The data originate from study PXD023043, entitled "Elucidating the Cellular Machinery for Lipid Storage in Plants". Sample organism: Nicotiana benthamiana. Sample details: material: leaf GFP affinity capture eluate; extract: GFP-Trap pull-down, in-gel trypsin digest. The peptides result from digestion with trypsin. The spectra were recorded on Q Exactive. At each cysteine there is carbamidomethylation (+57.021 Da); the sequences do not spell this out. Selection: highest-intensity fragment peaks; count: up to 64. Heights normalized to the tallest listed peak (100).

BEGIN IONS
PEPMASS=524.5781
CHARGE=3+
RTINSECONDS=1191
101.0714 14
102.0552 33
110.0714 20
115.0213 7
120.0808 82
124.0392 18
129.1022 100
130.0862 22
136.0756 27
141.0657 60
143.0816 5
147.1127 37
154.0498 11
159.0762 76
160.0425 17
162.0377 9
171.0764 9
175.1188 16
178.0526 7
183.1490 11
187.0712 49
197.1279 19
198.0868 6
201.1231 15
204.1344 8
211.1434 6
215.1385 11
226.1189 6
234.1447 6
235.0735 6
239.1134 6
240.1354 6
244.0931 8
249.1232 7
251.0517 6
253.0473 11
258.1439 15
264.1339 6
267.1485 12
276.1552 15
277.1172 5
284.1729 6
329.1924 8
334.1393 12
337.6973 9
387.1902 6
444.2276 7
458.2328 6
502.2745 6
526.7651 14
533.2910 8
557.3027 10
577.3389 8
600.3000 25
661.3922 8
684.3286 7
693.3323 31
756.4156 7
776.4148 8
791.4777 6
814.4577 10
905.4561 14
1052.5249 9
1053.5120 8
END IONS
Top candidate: GEGEFFEDKKEEK - 0.99
Modified residues: none | Precursor error: -1.7 ppm | Bonds covered: 10 of 12 | Order not fixed by the main ion series: G1-E2, K10-E11
What each peak is: 129.1022 = y1-18; 120.0808 = imm(F); 159.0762 = a2; 187.0712 = b2; 147.1127 = y1; 102.0552 = imm(E); 693.3323 = y11(2+); 600.3000 = y9(2+); 130.0862 = y1-17; 276.1552 = y2; 258.1439 = y2-18; 526.7651 = y8(2+); 905.4561 = y7; 267.1485 = y4(2+); 334.1393 = GEF internal; 1052.5249 = y8; 533.2910 = y4; 244.0931 = b3; 661.3922 = y5; 776.4148 = y6; 444.2276 = y7-18(2+); 684.3286 = y11-18(2+); 249.1232 = EF-28 internal; 387.1902 = y3-18; 277.1172 = EF internal